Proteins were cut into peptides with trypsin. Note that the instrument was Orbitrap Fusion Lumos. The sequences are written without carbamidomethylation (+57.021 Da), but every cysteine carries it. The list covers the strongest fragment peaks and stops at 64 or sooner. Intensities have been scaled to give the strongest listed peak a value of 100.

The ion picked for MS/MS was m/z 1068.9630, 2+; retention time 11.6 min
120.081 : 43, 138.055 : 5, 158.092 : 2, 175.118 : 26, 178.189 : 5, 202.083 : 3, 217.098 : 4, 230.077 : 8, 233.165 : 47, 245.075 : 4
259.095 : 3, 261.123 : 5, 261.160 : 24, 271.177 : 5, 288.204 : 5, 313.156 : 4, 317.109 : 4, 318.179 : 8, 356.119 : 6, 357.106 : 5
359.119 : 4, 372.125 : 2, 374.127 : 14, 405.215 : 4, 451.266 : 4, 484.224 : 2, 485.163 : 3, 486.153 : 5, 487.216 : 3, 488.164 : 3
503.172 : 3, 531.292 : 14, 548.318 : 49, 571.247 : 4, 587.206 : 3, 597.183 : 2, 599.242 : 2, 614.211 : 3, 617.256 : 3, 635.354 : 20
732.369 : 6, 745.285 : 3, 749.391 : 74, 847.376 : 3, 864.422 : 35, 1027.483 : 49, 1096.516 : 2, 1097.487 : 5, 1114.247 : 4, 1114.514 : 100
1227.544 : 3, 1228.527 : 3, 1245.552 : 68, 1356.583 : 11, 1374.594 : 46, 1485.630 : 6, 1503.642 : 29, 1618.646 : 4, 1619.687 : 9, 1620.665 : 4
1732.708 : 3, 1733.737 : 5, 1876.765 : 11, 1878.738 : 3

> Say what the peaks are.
{"imm(F)": 120.08, "y1-NH3": 158.09, "y1": 175.12, "SN internal": 202.08, "ND internal": 230.08, "a2": 233.17, "DE internal": 245.08, "PY internal": 261.12, "b2": 261.16, "y2-NH3": 271.18, "y2": 288.20, "SND internal": 317.11, "b3": 318.18, "NDE internal": 359.12, "b4": 405.22, "y3": 451.27, "NDEE internal": 488.16, "y4-NH3": 531.29, "y4": 548.32, "b6-NH3": 617.26, "y5": 635.35, "y6-NH3": 732.37, "y6": 749.39, "y7": 864.42, "y8": 1027.48, "y9-H2O": 1096.52, "y9-NH3": 1097.49, "y9": 1114.51, "y10-H2O": 1227.54, "y10-NH3": 1228.53, "y10": 1245.55, "y11-H2O": 1356.58, "y11": 1374.59, "y12-H2O": 1485.63, "y12": 1503.64, "y13": 1618.65, "y14": 1732.71, "y16": 1876.77}

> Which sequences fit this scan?
FLGSNDEEMSYDNSPYIR [0.99]

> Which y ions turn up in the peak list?
y1, y2, y3, y4, y5, y6, y7, y8, y9, y10, y11, y12, y13, y14 and y16.

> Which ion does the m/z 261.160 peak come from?
Ion: b2. m/z: 261.160. Corresponds to the first 2 residues (FL), charge 1+.